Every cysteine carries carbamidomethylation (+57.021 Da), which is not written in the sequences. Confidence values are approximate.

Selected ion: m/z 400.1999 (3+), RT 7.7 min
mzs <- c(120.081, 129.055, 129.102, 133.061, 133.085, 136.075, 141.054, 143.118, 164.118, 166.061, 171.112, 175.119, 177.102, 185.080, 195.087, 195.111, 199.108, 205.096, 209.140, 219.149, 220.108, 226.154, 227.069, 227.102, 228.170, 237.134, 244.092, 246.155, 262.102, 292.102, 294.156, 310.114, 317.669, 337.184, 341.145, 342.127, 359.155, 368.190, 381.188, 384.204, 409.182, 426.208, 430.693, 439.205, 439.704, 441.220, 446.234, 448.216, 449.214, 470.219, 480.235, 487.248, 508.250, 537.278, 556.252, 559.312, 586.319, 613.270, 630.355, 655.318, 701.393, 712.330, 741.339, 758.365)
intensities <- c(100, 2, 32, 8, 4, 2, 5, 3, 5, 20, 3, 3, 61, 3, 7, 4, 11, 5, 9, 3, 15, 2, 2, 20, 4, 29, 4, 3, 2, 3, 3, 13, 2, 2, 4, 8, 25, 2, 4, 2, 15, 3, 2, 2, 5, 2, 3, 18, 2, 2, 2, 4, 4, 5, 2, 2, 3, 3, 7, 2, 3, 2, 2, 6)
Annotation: 120.081 [Imm-F]; 133.061 [y1]; 177.102 [a2]; 195.087 [HG internal]; 199.108 [PE-CO internal]; 205.096 [b2]; 209.140 [VH-CO internal]; 226.154 [KP internal]; 227.102 [PE internal]; 228.170 [VK internal]; 237.134 [VH internal]; 244.092 [y2-H2O]; 262.102 [y2]; 294.156 [VHG internal]; 310.114 [HGD internal]; 341.145 [y3-H2O]; 342.127 [y3-NH3]; 359.155 [y3]; 381.188 [y10³⁺]; 384.204 [FVH internal]; 409.182 [VHGD internal]; 439.205 [y8-H2O²⁺]; 439.704 [y8-NH3²⁺]; 441.220 [b4]; 448.216 [y8²⁺]; 470.219 [y4-NH3]; 480.235 [b5-H2O]; 487.248 [y4]; 586.319 [y5]; 613.270 [b6]; 741.339 [y7-NH3]; 758.365 [y7]
Candidate sequences:
* GFVHGDVKPEN - secure, 99%
Modifications: none; Formula: C53H79N15O17; Monoisotopic mass: 1197.5778 Da; Cleavages seen: 9 of 10; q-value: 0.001; Neutral mass: 1197.578 Da; Cleavage: one end was not made by the enzyme; Order not shown by the fragments: G5-D6

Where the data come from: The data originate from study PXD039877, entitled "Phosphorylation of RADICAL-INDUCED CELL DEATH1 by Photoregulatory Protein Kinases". Organism(s): Arabidopsis thaliana. Digestion of the proteins employed trypsin. Note that the data were acquired on Q Exactive HF with HCD fragmentation.